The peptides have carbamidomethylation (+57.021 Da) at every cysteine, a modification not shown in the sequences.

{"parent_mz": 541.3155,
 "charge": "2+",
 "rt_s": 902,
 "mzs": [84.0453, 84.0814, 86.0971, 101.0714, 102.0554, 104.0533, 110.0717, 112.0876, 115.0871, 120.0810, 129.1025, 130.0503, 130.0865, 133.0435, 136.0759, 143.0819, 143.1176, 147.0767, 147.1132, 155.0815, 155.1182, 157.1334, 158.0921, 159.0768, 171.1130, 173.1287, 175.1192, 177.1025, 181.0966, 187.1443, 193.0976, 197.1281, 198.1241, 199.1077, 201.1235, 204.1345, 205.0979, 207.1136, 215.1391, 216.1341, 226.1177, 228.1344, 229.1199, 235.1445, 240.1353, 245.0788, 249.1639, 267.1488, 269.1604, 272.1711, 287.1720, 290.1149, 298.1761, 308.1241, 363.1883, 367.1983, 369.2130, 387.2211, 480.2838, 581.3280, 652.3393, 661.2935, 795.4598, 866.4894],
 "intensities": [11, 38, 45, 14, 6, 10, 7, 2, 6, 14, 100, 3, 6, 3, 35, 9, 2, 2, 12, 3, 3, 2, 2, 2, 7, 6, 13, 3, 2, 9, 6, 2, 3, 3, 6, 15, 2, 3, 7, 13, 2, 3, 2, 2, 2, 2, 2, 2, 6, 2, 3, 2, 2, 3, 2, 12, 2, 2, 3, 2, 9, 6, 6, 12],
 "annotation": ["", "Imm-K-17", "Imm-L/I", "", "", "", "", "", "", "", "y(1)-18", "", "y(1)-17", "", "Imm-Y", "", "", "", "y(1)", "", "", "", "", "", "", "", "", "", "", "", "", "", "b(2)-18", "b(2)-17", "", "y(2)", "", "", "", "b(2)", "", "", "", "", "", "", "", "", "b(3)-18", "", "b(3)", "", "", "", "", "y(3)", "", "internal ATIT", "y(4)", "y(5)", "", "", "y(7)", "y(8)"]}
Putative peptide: SKATITLYGK (very strong)
Theoretical neutral mass: 1080.6179 Da
Mass error: -1.4 ppm
Explained intensity: 60%
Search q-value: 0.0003
Species: Mus musculus
Residues whose order the peaks leave open: S1-K2, T4-I5

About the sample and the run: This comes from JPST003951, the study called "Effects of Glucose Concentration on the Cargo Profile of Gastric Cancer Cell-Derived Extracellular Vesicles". Organism: Mus musculus. Experimental condition: strain: GAN-KP gastric cancer cells; material: extracellular vesicles from conditioned medium. Digestion enzyme: trypsin. Acquired on Q Exactive.